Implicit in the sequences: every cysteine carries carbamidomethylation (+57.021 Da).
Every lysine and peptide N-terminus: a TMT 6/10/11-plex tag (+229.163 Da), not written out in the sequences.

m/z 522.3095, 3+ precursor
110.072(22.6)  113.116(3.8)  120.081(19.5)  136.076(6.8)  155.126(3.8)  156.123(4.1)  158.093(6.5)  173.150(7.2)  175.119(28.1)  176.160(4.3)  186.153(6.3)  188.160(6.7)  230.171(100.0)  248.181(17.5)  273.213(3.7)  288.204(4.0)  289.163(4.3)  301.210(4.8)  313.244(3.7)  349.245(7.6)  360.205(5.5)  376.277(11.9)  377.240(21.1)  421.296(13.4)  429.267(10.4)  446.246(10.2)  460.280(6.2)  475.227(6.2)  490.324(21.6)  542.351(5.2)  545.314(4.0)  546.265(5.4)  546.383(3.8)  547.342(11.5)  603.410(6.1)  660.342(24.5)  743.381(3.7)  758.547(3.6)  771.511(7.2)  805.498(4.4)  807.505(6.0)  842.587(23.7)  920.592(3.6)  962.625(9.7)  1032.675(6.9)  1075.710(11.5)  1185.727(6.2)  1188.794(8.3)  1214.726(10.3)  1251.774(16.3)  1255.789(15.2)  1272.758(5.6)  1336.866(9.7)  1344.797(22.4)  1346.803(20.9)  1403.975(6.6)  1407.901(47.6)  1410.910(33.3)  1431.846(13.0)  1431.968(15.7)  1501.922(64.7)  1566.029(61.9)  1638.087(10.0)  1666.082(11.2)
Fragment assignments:
mz,ion
175.12,y1 +R
288.20,y2 +I
758.55,y4 +LK
446.25,b2 +SE
545.31,b3 +V
660.34,b4 +D
158.09,y1-17
743.38,b5-64
230.17,tag ion
Suggested sequence: SEVDM(ox)LKIR
Confidence: 0.90
Mods: oxidation on M5
Theoretical neutral mass: 1563.9060 Da
Mass error: +0.4 ppm
Matched intensity: 21%
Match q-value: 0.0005
Residues whose order the peaks leave open: S1-E2, L6-K7

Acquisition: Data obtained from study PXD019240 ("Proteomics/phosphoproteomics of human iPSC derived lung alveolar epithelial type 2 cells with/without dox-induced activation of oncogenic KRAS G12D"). Species sampled: Homo sapiens. Experimental condition: strain: iPSC line with NKX2-1 GFP and SFTPC tdTomato reporters; material: iPSC-derived alveolar epithelial type 2 cells; genotype: doxycycline-inducible KRAS G12D in AAVS1; extract: whole proteome; tmt mix: doxycycline vs vehicle. enzyme=trypsin. Note that the instrument was Q Exactive HF-X. Fragment peaks have been charge-reduced to 1+ wherever their charge could be determined.